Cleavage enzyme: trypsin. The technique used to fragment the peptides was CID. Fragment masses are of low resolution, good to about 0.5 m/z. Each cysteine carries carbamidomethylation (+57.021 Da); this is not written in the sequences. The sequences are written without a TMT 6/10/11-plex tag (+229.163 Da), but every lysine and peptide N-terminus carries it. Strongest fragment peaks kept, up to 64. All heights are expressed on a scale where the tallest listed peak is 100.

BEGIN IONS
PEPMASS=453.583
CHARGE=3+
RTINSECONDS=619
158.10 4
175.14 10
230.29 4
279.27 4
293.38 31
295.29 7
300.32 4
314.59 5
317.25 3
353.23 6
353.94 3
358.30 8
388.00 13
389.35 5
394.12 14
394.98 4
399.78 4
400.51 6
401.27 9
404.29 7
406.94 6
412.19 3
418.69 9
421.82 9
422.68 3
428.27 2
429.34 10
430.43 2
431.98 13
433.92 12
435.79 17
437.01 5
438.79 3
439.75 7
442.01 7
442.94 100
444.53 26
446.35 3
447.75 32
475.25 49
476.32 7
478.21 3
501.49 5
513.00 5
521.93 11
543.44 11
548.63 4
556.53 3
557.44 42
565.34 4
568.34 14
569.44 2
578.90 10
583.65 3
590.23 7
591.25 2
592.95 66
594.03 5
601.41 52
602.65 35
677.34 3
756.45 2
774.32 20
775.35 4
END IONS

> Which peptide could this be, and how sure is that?
1. QARPSDASAAR	almost certain, 99%

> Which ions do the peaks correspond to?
{"y1 +R": 175.14, "y3 +AA": 317.25, "y4 +S": 404.29, "y5 +A": 475.25, "y6 +D": 590.23, "y7 +S": 677.34, "y8 +P": 774.32, "y8++": 388.00, "y10++ +AR": 501.49, "b1 +Q": 358.30, "b2 +A": 429.34, "b3++ +R": 293.38, "b6++ +PSD": 442.94, "b8++ +AS": 521.93, "b10++ +AA": 592.95, "b3-NH3": 568.34, "b6-H2O++": 433.92, "a2": 401.27, "b9++ or a3": 557.44, "prec-H2O+++": 447.75, "b2 isotope": 430.43, "y5 isotope": 476.32, "b3-NH3 isotope": 569.44, "y6 isotope": 591.25, "y8 isotope": 775.35}

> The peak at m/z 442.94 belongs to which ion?
The peak at m/z 442.94 is the ion b6++, which here means the first 6 residues (QARPSD), charge 2+.

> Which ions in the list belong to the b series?
b1, b2, b3, b6, b8 and b10.